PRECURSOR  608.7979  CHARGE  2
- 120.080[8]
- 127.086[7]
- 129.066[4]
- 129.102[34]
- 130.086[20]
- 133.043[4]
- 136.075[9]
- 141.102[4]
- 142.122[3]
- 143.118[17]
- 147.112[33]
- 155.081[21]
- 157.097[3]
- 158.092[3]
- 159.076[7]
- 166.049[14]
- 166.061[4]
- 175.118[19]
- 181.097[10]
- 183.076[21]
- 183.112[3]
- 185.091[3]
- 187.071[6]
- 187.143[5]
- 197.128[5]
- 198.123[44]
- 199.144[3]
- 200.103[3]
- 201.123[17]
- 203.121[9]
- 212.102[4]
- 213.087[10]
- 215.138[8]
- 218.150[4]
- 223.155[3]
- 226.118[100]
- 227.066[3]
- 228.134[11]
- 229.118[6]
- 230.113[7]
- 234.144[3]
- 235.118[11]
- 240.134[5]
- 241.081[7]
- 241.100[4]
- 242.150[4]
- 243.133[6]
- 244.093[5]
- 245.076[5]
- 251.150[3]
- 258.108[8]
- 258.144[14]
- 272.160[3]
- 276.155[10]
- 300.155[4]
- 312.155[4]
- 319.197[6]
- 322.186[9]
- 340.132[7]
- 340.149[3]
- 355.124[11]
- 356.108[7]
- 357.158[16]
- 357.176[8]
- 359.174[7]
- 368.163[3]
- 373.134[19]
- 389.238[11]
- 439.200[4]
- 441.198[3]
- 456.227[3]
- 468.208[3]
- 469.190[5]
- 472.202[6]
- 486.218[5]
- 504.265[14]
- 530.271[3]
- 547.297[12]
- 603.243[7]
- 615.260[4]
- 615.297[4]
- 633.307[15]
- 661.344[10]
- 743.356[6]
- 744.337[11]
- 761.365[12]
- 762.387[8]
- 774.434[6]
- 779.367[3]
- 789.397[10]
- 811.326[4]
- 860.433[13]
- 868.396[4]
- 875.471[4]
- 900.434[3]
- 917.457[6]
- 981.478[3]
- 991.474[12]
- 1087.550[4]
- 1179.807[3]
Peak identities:
- 147.112: y1 +K
- 276.155: y2 +E
- 389.238: y3 +L
- 504.265: y4 +D
- 633.307: y5 +E
- 761.365: y6 +Q
- 860.433: y7 +V
- 991.474: y8 +M
- 226.118: b2 +[Delta:H(2)C(2)]-AQ
- 357.158: b3 +M
- 456.227: b4 +V
- 129.102: y1-H2O
- 130.086: y1-NH3
- 258.144: y2-H2O
- 615.297: y5-H2O
- 743.356: y6-H2O
- 744.337: y6-NH3
- 340.132: b3-NH3
- 439.200: b4-NH3
- 811.326: b7-NH3
- 198.123: a2
- 355.124: QED-H2O internal
- 357.176: VQE internal
- 359.174: QMV internal
- 373.134: QED internal
- 472.202: VQED internal
- 486.218: QEDL internal
Peptide call: [Delta:H(2)C(2)]-AQMVQEDLEK
Estimated confidence: 0.85
Not ruled out: none
Modified residues: an acetaldehyde adduct on the N-terminus | Explained intensity: 48% | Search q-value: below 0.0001 | Source protein: Moesin (MSN, P26038) | Location: 449-458 | Order taken from the database: A1-Q2

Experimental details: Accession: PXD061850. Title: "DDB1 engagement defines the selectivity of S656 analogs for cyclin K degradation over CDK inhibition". Material from Homo sapiens was analysed. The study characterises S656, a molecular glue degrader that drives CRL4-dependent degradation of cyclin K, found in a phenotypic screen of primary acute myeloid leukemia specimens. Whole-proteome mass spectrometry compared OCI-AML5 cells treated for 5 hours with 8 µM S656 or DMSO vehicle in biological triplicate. Sample conditions: strain: OCI-AML5; material: cells. The proteins had been digested by trypsin. MS/MS on Q Exactive HF, fragmentation by HCD.